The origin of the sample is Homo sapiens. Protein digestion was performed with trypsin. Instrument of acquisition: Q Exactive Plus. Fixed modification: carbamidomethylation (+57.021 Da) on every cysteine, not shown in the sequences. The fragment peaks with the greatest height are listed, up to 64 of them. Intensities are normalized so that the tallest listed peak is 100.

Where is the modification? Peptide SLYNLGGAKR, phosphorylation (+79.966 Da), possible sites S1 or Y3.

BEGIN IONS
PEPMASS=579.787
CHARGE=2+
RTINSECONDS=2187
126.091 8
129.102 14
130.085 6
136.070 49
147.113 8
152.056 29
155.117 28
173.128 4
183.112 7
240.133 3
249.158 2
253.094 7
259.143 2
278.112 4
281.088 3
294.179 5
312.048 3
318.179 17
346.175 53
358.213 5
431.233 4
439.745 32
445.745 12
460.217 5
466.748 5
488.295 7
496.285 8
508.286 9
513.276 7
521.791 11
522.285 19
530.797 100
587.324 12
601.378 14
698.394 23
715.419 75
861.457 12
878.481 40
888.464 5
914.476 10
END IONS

Localization to S1 is in line with y8^2 at 439.745, y9^2 at 496.285 and y8 at 878.481; localization to Y3 is not. Position of the modification: S1. Written out: S(ph)LYNLGGAKR.

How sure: very high, 99%
Fragment ions: 488.295 -> y5, 601.378 -> y6 +L, 715.419 -> y7 +N, 358.213 -> y7^2, 878.481 -> y8 +Y, 439.745 -> y8^2, 496.285 -> y9^2 +L, 281.088 -> b2 +S(ph)L, 698.394 -> y7-17, 861.457 -> y8-17, 431.233 -> y8-17^2, 183.112 -> b2-98, 346.175 -> b3-98, 460.217 -> b4-98, 253.094 -> a2, 530.797 -> prec-98^2, 278.112 -> internal-YN